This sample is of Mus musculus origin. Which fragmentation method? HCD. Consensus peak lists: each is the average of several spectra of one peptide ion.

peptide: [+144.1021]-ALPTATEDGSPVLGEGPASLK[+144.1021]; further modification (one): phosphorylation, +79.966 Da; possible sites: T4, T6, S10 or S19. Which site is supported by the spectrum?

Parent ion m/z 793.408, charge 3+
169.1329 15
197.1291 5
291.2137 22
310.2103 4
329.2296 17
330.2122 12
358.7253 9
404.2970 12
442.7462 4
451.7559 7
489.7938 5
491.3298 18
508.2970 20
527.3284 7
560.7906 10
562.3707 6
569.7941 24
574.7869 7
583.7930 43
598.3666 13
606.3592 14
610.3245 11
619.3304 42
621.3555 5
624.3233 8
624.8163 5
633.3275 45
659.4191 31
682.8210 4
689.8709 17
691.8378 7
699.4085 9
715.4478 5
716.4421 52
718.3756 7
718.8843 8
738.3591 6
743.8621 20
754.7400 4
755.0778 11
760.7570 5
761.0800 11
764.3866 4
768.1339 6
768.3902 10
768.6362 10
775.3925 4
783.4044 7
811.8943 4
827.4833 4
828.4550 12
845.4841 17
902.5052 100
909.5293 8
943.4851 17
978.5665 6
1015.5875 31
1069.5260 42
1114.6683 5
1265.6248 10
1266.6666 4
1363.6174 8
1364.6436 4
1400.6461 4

Site: S10. Peptide: [+144.1021]-ALPTATEDGS[+79.9663]PVLGEGPASLK[+144.1021]. Looking at y13²⁺ at 718.3756 and b8 at 943.4851, the match is with S10, not with T6. For b4 at 527.3284, b5 at 598.3666 and b8 at 943.4851, S10 gives a match and placement on T4 gives none. When tested against y5 at 659.4191, y6 at 716.4421 and y8 at 902.5052, the placement at S10 holds and the placement at S19 does not.

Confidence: 99%
Marked peaks: internal PV-CO at 169.1329, internal PV at 197.1291, y1 at 291.2137, internal PVL at 310.2103, b2 at 329.2296, y5²⁺ at 330.2122, y6²⁺ at 358.7253, y2 at 404.2970, y8-H2O²⁺ at 442.7462, y8²⁺ at 451.7559, y3 at 491.3298, y9²⁺ at 508.2970, b4 at 527.3284, y4 at 562.3707, b5 at 598.3666, y11²⁺ at 606.3592, y5 at 659.4191, b6 at 699.4085, y6 at 716.4421, y13²⁺ at 718.3756, y13²⁺ isotope at 718.8843, precursor-H3PO4³⁺ at 760.7570, precursor-H3PO4³⁺ isotope at 761.0800, y7-H2O at 827.4833, b7 at 828.4550, y7 at 845.4841, y8 at 902.5052, b8 at 943.4851, y9 at 1015.5875, b10-H3PO4 at 1069.5260, y10 at 1114.6683, b12 at 1363.6174, b12 isotope at 1364.6436